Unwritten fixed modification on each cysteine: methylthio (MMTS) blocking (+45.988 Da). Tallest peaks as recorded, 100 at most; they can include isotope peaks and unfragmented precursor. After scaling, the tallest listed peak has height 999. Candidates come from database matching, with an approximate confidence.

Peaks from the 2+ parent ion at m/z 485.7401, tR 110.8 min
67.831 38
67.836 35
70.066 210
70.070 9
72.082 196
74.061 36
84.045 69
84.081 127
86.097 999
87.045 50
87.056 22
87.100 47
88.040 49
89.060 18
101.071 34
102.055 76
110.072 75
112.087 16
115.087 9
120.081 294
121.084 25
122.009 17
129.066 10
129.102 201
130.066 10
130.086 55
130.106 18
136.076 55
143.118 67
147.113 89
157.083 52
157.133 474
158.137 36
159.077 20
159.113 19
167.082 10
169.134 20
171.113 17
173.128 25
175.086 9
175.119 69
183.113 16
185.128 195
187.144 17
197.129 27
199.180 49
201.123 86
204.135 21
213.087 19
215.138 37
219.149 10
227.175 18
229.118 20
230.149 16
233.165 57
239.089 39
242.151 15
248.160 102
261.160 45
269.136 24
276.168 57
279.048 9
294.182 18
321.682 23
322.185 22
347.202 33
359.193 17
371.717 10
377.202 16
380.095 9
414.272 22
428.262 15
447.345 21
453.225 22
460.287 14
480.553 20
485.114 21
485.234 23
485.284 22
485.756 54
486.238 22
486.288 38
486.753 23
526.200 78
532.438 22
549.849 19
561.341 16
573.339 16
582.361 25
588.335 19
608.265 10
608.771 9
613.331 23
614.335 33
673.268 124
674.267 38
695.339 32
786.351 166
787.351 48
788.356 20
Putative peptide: AIIFCETK [near certain]
Mods: only the fixed ones
Monoisotopic mass: 969.4664 Da
Precursor mass error: -0.7 ppm
Bond coverage: 6 of 7
Source protein: ATP-dependent RNA helicase DDX50 (DDX50, Q9BQ39)
Location: 392-399
Taxon: Homo sapiens
Annotated peaks: 74.061 is T immonium, 84.045 is E-H2O immonium, 84.081 is K-NH3 immonium, 86.097 is L/I immonium, 87.100 is L/I immonium iso1, 102.055 is E immonium, 120.081 is F immonium, 121.084 is F immonium iso1, 129.102 is y(1)-H2O, 130.086 is y(1)-NH3, 130.106 is y(1)-H2O iso1, 147.113 is y(1), 157.133 is a(2), 158.137 is a(2) iso1, 185.128 is b(2), 199.180 is internal II-CO, 227.175 is internal II, 230.149 is y(2)-H2O, 233.165 is internal IF-CO, 248.160 is y(2), 261.160 is internal IF, 279.048 is internal CE, 359.193 is y(3)-H2O, 377.202 is y(3), 380.095 is internal CET, 526.200 is y(4), 673.268 is y(5), 674.267 is y(5) iso1, 786.351 is y(6), 787.351 is y(6) iso1, 788.356 is y(6) iso2

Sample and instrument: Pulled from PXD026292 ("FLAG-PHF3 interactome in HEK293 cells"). The analysed material came from Homo sapiens. Conditions of this sample: strain: HEK293T; material: cells (anti-FLAG immunoprecipitate); time: 48 h after transfection. The proteins underwent trypsin digestion. These are HCD spectra acquired on Q Exactive.